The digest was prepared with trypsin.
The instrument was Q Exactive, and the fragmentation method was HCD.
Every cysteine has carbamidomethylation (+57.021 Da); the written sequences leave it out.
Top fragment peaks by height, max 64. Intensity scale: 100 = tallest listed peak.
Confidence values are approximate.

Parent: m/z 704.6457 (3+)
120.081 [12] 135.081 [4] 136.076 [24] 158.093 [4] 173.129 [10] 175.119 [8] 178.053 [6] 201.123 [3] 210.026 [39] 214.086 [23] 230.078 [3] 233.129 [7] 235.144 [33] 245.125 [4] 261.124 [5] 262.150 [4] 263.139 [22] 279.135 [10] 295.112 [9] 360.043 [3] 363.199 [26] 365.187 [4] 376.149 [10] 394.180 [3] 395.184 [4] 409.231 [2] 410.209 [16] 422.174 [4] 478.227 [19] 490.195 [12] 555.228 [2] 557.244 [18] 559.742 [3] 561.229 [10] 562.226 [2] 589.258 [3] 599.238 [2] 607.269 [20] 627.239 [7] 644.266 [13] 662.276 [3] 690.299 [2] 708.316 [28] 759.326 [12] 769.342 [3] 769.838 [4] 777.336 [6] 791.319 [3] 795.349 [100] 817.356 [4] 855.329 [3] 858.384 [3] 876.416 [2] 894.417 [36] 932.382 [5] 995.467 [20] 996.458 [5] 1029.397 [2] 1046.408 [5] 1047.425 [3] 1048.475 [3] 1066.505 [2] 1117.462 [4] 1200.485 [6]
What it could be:
1. YVFM[+15.9949]PYDNATVSTEDTSR 99%
PTMs: oxidation on M4
Calculated monoisotopic mass: 2110.9154 Da
Error: -0.0 ppm
Share of listed intensity explained: 76%
Backbone bonds with an ion: 15 of 17
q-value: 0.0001
Neutral mass: 2110.915 Da
Residues the ladder does not order: Y1-V2, P5-Y6
Interpreted peaks: y7 (795.35) | y8 (894.42) | a2 (235.14) | y6 (708.32) | y3 (363.20) | imm. Y (136.08) | b2 (263.14) | y9 (995.47) | y5 (607.27) | y4 (478.23) | b4 (557.24) | b3 (410.21) | imm. F (120.08) | PYDN internal (490.20) | PYDNA internal (561.23) | TV-CO internal (173.13) | PYD internal (376.15) | FM[+15.9949] internal (295.11) | y1 (175.12) | PY-CO internal (233.13) | b10-H2O (1200.49) | y7-H2O (777.34) | PY internal (261.12) | b7 (932.38) | b6 (817.36) | b2-H2O (245.13) | y14-NH3++ (769.84) | y2 (262.15) | y1-NH3 (158.09) | b9 (1117.46) | TV internal (201.12) | y14-H2O++ (769.34) | PYDNAT internal (662.28) | DN internal (230.08) | y5-H2O (589.26) | y10-H2O (1048.48) | VFM[+15.9949] internal (394.18) | b8-NH3 (1029.40) | FM[+15.9949]PY internal (555.23) | y6-H2O (690.30) | y10 (1066.51) | y8-H2O (876.42)